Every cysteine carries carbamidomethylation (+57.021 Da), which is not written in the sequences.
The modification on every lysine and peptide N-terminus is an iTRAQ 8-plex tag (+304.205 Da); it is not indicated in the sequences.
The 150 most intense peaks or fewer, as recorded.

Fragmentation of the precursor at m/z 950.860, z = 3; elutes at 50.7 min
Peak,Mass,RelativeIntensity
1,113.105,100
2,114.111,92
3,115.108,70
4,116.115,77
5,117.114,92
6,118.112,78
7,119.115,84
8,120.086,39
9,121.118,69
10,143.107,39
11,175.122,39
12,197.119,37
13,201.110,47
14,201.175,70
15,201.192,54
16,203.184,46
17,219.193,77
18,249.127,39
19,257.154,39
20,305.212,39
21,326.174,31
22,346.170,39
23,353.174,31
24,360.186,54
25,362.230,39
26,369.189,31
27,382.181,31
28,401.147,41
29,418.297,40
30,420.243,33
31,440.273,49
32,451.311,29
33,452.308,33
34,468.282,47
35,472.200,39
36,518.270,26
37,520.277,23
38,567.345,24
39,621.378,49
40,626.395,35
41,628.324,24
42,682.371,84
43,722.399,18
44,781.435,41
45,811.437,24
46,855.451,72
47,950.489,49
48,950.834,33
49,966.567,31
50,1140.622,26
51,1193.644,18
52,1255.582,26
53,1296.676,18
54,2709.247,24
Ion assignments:
reporter ion 113.105
reporter ion 114.111
reporter ion 115.108
reporter ion 116.115
reporter ion 117.114
reporter ion 118.112
reporter ion 119.115
reporter ion 121.118
y1 175.122
a1 440.273
b1 468.282
b2 567.345
y5 621.378
y11^2+ 628.324
b3 682.371
b4 781.435
y10 1140.622
Possible peptides:
* YVDVPKPGMDVADAYVTFVR (90%)
Formula: C117[13C]14H204N30[15N]2O36S | Calculated mass: 2849.5247 Da | Matched intensity: 43% | Backbone bonds with an ion: 8 of 19 | Protein match: Calcium-dependent secretion activator 1 (Cadps, Q62717) | Position in protein: 1155-1174

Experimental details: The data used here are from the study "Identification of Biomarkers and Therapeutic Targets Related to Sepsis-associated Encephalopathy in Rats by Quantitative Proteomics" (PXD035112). The sample analysed here came from Rattus norvegicus. Whole brains (3 pooled per tube) lysed in SDS buffer, reduced, alkylated, trypsin digested, iTRAQ 8-plex labelled, high-pH reversed-phase fractionated into 12 fractions, nano-LC C18 with data-dependent acquisition on a TripleTOF 5600. The sample: strain: Sprague-Dawley; material: whole brain tissue; time: 24 h after surgery; mixed groups: cecal ligation and puncture sepsis and sham surgery. The digest was prepared with trypsin. The peptides were measured on TripleTOF 5600.